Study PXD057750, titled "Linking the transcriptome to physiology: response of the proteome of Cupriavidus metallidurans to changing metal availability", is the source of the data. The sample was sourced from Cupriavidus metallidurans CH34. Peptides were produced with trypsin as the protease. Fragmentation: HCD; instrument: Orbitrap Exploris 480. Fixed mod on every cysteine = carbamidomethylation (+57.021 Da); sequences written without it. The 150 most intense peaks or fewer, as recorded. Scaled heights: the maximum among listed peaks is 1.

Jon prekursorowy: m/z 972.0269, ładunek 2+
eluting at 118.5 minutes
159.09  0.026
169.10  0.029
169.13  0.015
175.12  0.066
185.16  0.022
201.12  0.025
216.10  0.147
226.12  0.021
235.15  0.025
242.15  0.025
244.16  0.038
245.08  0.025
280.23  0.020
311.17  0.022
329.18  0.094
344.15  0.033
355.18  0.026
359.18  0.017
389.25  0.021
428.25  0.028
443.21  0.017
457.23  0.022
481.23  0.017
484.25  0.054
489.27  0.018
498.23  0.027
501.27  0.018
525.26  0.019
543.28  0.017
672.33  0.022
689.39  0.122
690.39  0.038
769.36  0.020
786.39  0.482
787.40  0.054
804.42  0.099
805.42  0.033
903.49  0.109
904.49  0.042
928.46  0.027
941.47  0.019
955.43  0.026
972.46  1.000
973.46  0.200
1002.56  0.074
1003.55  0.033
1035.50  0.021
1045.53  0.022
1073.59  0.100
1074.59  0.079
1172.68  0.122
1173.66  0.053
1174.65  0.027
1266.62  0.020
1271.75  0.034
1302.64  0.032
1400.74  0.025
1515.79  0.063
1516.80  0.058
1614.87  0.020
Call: SQLVDEVVAVVN(+0.98)NSVITR
Probability correct: 98%
Modifications: deamidation on N12; Theoretical neutral mass: 1942.0371 Da; Intensity explained: 37%; Bond coverage: 13 of 17; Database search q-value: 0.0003; From protein: Chaperone SurA (surA, Q1LRA3); Taxon: Cupriavidus metallidurans; Precursor neutral mass: 1942.039 Da; Order not shown by the fragments: S1-Q2, N13-V15, I16-T17
Annotation:
ion	m/z
y1	175.12
y3	389.25
y6	689.39
y7	804.42
y8	903.49
y9	1002.56
y10	1073.59
y11	1172.68
y12	1271.75
y14	1515.79
y15	1614.87
b2	216.10
b3	329.18
b4	428.25
b5	543.28
b6	672.33
b3-H2O	311.17
b5-H2O	525.26
QL internal	242.15
DE internal	245.08
VDE internal	344.15
LVDE internal	457.23
y6 M+1	690.39
y8 M+1	904.49
y10 M+1	1074.59
y14 M+1	1516.80